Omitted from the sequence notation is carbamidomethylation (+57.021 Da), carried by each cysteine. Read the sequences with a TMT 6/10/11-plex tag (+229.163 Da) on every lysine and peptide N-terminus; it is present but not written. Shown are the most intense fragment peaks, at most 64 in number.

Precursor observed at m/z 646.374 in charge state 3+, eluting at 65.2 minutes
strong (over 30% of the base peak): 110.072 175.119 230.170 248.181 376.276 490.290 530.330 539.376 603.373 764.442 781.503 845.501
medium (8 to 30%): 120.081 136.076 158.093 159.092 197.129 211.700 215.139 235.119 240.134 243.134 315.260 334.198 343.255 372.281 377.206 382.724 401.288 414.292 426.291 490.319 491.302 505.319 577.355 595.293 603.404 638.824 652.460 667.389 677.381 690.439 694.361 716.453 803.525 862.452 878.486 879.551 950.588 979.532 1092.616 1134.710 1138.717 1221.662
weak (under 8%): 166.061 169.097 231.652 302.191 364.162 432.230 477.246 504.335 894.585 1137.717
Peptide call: M(ox)ILIEITNPHEIIR - secure
Modifications: oxidation on M1; Chemical formula: C84[13C]4H150N21[15N]O24S; Calculated monoisotopic mass: 1936.1019 Da; Bond coverage: 12 of 13; Protein match: Cytochrome c oxidase subunit Va (Synpcc7942_1950, Q31LT9); Organism: Synechococcus elongatus; Precursor neutral mass: 1936.100 Da; Order not shown by the fragments: none
Ion assignments:
ion	m/z
imm. H	110.072
y1-17	158.093
y1	175.119
tag ion	230.170
y5^2	334.198
internal-PHE	364.162
b1	377.206
y6^2	382.724
y3	401.288
b2-64	426.291
internal-PHEI	477.246
b2	490.290
y4	530.330
b3-64	539.376
b3	603.373
b4-64	652.460
y5	667.389
b4	716.453
y6	764.442
b5-64	781.503
b5	845.501
y7	878.486
b6-64	894.585
y8	979.532
y9	1092.616
y10	1221.662
Apparently also in the isolation window: LAYLINK [z=2] - y1 376.276, b2 414.292, y2 490.319, b3 577.355, y3 603.404, b4 690.439, b5 803.525, y5 879.551, y6 950.588

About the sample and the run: The sample was taken from Synechococcus elongatus PCC 7942 = FACHB-805. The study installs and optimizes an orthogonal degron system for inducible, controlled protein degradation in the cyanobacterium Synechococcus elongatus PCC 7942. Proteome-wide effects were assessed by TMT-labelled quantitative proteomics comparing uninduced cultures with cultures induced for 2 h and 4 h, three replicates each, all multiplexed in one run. Sample details: strain: PCC 7942; method: TMT labelling, nanoLC-MS/MS Q Exactive HF-X, HCD DDA; mixed conditions: uninduced, 2 h induced, 4 h induced degron system (3 replicates each). Proteins were digested with trypsin.